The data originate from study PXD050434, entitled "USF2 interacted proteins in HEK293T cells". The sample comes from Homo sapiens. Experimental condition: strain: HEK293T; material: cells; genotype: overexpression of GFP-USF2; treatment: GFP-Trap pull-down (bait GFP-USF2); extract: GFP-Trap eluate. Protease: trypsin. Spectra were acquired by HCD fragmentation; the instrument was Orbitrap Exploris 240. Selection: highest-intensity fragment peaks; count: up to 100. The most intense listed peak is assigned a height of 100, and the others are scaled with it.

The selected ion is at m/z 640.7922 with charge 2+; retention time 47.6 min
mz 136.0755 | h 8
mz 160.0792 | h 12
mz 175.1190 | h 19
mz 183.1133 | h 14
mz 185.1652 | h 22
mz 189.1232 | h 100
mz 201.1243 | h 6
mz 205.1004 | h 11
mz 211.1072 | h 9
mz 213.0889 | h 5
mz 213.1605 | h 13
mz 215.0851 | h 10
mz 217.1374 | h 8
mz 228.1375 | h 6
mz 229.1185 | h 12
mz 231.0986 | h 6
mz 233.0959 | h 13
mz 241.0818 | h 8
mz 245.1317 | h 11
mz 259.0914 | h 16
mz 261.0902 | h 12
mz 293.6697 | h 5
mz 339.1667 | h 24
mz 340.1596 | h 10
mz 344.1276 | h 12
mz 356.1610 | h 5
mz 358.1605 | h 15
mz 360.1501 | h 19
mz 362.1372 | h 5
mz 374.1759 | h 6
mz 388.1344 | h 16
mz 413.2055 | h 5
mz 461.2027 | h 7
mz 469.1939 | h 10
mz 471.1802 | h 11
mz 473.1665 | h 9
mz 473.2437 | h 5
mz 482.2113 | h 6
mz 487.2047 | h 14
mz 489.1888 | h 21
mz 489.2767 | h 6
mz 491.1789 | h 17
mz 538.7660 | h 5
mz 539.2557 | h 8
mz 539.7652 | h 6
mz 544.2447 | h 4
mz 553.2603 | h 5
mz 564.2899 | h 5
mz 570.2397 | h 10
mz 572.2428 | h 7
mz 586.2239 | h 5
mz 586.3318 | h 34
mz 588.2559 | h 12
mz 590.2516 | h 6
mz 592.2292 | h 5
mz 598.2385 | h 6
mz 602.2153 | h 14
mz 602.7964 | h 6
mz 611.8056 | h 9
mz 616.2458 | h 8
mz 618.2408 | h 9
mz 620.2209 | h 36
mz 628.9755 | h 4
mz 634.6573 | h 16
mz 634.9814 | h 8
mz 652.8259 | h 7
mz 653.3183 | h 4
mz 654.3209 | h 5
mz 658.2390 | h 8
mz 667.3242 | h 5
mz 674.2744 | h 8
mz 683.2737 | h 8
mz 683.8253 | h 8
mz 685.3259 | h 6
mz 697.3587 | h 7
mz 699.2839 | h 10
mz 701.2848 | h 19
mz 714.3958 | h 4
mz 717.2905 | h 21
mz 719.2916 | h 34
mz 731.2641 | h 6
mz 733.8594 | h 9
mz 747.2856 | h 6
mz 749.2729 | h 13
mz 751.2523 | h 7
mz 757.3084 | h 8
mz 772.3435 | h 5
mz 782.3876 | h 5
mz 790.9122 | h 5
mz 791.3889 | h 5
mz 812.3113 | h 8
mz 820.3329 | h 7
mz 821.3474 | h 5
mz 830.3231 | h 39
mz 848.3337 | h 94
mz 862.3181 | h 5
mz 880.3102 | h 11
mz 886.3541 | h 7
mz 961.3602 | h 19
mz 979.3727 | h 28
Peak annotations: 189.1232 is y2, 233.0959 is b2, 362.1372 is b3, 491.1789 is b4, 620.2209 is b5, 719.2916 is b6, 848.3337 is b7, 979.3727 is b8, 215.0851 is b2-18, 344.1276 is b3-18, 473.1665 is b4-18, 602.2153 is b5-18, 701.2848 is b6-18, 830.3231 is b7-18, 961.3602 is b8-18, 205.1004 is a2, 592.2292 is a5, 820.3329 is a7, 356.1610 is internal EML-18, 358.1605 is internal EEV, 374.1759 is internal EML, 388.1344 is internal EEE, 473.2437 is internal VEML, 487.2047 is internal EEEV
Suggested sequence: MTEEEVEMLVA 99%
Monoisotopic mass: 1279.5676 Da; Precursor error: +1.8 ppm; Share of listed intensity explained: 43%; Precursor neutral mass: 1279.570 Da; Specificity: one end was not made by the enzyme; Residues whose order the peaks leave open: M1-T2, V10-A11